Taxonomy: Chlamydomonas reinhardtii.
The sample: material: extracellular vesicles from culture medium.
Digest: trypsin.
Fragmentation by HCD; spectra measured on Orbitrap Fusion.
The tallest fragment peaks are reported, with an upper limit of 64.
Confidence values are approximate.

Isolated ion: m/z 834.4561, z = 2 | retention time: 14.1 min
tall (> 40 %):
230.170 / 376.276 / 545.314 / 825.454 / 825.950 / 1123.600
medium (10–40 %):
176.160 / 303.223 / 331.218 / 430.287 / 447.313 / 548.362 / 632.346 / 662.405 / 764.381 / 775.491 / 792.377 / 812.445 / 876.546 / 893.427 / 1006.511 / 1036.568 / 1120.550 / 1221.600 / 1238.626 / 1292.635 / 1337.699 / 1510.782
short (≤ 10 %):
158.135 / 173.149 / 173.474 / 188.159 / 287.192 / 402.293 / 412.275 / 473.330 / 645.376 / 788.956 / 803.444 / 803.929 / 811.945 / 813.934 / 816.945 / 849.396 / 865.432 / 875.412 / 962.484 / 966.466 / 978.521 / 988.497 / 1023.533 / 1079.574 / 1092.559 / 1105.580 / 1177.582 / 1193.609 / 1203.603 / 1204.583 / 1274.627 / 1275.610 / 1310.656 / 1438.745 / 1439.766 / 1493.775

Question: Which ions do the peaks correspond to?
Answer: 376.28 is y(1) +K[TMT6plex], 447.31 is y(2) +A, 548.36 is y(3) +T, 662.41 is y(4) +N, 775.49 is y(5) +L, 1036.57 is y(7) +C[Carbamidomethyl]T, 1123.60 is y(8) +S, 1238.63 is y(9) +D, 1337.70 is y(10) +V, 331.22 is b(1) +[TMT6plex]-T, 430.29 is b(2) +V, 545.31 is b(3) +D, 632.35 is b(4) +S, 792.38 is b(5) +C[Carbamidomethyl], 893.43 is b(6) +T, 1006.51 is b(7) +L, 1120.55 is b(8) +N, 1221.60 is b(9) +T, 1292.64 is b(10) +A, 645.38 is y(4)-NH3, 1105.58 is y(8)-H2O, 412.28 is b(2)-H2O, 875.41 is b(6)-H2O, 988.50 is b(7)-H2O, 1204.58 is b(9)-NH3, 1274.63 is b(10)-H2O, 1275.61 is b(10)-NH3, 303.22 is a(1), 402.29 is a(2), 764.38 is a(5), 865.43 is a(6), 978.52 is a(7), 1092.56 is a(8), 1193.61 is a(9), 825.45 is prec-H2O^2+, 825.95 is prec-NH3^2+, 230.17 is cleaved tag

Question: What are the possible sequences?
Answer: {"[TMT6plex]-TVDSC[Carbamidomethyl]TLNTAK[TMT6plex]": "confident"}

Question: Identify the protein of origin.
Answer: Uncharacterized protein (CHLRE_18g750047v5, A0A2K3CNK7), residues 1021 to 1031; number of other genes with the same peptide: 1.

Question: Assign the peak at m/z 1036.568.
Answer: The peak at m/z 1036.568 comes from y(7), that is, the last 7 residues (CTLNTAK), charge 1+.